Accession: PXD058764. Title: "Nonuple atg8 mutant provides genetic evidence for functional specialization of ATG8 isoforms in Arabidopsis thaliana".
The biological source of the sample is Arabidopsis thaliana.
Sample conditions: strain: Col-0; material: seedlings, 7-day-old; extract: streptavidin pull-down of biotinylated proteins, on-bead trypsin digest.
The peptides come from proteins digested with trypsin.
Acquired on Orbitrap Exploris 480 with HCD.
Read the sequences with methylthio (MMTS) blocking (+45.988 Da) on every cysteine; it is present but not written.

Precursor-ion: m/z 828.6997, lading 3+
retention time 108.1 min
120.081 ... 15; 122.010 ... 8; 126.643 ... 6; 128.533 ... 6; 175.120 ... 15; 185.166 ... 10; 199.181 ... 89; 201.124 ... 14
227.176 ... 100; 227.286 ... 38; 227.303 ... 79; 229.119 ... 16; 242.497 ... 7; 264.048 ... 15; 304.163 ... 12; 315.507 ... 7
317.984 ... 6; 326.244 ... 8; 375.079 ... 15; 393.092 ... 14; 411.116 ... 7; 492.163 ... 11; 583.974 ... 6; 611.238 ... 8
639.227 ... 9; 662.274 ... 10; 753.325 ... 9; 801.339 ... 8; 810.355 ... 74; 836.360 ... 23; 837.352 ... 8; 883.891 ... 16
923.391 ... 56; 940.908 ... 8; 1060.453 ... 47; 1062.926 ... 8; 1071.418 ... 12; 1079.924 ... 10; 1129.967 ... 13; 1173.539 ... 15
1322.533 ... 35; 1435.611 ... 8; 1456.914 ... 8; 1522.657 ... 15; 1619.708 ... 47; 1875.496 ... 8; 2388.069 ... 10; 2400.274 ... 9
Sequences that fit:
  LLVECNFPSICIHSGMSQEER (99%)
Formula: C103H166N28O33S5
Theoretical neutral mass: 2483.0776 Da
Matched intensity: 71%
Bond coverage: 14 of 20
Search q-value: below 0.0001
Neutral mass: 2483.077 Da
Stretches of unproven order: E4-C5, G15-E19
Ions assigned: 227.18 is b2, 199.18 is a2, 810.36 is y14++, 923.39 is y8, 1619.71 is y14, 1060.45 is y9, 1322.53 is y11, 836.36 is y7, 229.12 is int VE, 883.89 is y15++, 1173.54 is y10, 120.08 is immonium F, 1522.66 is y13, 375.08 is int ECN-H2O, 264.05 is int CN, 175.12 is y1, 393.09 is int ECN, 201.12 is int SI, 1071.42 is y18-NH3++, 304.16 is y2, 492.16 is int VECN, 1079.92 is y18++, 1435.61 is y12, 326.24 is b3, 940.91 is y16++, 411.12 is int CNF